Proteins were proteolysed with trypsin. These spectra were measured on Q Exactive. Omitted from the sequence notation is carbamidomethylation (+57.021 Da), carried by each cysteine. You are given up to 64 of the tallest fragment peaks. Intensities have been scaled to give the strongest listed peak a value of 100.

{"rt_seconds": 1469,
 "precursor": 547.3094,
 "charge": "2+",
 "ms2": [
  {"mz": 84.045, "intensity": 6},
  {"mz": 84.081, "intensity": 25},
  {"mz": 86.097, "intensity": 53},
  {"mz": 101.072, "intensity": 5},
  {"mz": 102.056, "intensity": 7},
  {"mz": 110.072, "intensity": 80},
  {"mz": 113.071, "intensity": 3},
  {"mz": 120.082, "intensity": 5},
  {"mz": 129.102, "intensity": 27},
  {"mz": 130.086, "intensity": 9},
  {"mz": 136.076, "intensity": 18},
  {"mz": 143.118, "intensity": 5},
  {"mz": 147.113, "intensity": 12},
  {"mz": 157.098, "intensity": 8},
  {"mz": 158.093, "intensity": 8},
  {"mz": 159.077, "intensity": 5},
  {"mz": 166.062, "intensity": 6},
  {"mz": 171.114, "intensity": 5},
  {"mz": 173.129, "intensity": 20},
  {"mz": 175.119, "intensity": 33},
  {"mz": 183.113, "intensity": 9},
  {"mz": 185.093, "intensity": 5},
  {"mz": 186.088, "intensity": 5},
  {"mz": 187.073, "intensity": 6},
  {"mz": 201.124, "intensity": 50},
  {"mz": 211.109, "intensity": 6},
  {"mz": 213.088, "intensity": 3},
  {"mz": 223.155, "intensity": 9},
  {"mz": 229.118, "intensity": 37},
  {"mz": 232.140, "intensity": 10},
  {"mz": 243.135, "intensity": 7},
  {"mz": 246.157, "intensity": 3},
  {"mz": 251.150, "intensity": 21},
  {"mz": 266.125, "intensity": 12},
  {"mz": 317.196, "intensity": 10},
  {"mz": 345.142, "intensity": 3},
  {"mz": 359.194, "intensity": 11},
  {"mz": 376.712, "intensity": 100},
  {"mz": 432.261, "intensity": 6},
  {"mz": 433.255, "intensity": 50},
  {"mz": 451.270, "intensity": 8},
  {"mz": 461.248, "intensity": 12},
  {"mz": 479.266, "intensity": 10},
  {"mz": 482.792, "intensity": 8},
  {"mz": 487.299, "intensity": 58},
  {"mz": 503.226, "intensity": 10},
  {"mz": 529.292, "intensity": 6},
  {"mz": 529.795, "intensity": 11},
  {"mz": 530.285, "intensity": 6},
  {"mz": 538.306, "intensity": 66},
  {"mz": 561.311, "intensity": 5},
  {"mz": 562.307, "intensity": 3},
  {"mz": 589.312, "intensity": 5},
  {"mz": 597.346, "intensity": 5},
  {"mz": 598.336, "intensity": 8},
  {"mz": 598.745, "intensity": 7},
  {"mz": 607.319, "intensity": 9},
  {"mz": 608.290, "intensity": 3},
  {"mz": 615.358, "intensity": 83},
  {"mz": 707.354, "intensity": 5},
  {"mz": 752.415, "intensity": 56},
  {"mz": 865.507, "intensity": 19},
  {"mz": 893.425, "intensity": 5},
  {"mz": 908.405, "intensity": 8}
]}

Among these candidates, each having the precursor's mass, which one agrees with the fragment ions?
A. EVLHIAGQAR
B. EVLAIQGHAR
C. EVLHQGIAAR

Selected: C, EVLHQGIAAR.

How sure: 99%
Labelled peaks:
* 376.712 = y(7)++
* 615.358 = y(6)
* 110.072 = immonium H
* 538.306 = p-H2O++
* 487.299 = y(5)
* 752.415 = y(7)
* 86.097 = immonium L/I
* 433.255 = y(8)++
* 201.124 = a(2)
* 229.118 = b(2)
* 175.119 = y(1)
* 251.150 = LH internal
* 865.507 = y(8)
* 266.125 = HQ internal
* 461.248 = b(4)-H2O
* 479.266 = b(4)
* 317.196 = y(3)
* 607.319 = b(5)
* 223.155 = LH-CO internal
* 598.336 = y(6)-NH3
* 451.270 = a(4)
* 158.093 = y(1)-NH3
* 482.792 = y(9)++
* 102.056 = a(1)
* 211.109 = b(2)-H2O
* 84.045 = immonium E-H2O
* 171.114 = GI internal
* 101.072 = immonium Q
* 589.312 = b(5)-H2O
* 186.088 = QG internal
* 143.118 = GI-CO internal
* 246.157 = y(2)